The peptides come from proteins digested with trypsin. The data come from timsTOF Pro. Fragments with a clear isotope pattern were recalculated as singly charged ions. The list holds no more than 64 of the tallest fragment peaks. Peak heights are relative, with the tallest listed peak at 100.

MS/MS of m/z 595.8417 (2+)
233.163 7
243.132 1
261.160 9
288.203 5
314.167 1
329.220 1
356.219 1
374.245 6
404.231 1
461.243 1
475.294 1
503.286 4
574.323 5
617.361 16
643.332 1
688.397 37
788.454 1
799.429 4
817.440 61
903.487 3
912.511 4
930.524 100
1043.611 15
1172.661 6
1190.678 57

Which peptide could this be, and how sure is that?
{"FLLEAK[+86.0368]DLR": "90%"}

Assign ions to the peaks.
m/z 288.203: y2+
m/z 617.361: y4+
m/z 688.397: y5+
m/z 817.440: y6+
m/z 930.524: y7+
m/z 1043.611: y8+
m/z 261.160: b2+
m/z 374.245: b3+
m/z 503.286: b4+
m/z 574.323: b5+
m/z 788.454: b6+
m/z 903.487: b7+
m/z 799.429: y6-H2O+
m/z 912.511: y7-H2O+
m/z 233.163: a2+
m/z 475.294: a4+
m/z 1190.678: p+
m/z 243.132: int. LE
m/z 356.219: int. LLE

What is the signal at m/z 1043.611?
m/z 1043.611: y8+, the last 8 residues (LLEAKDLR), charge 1+.

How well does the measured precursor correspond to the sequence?
The error is -1.5 ppm relative to the theoretical m/z of 595.8426.

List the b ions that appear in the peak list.
b2, b3, b4, b5, b6 and b7.

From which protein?
Amino acid transporter heavy chain SLC3A1 (Slc3a1, Q91WV7), residues 317 to 325.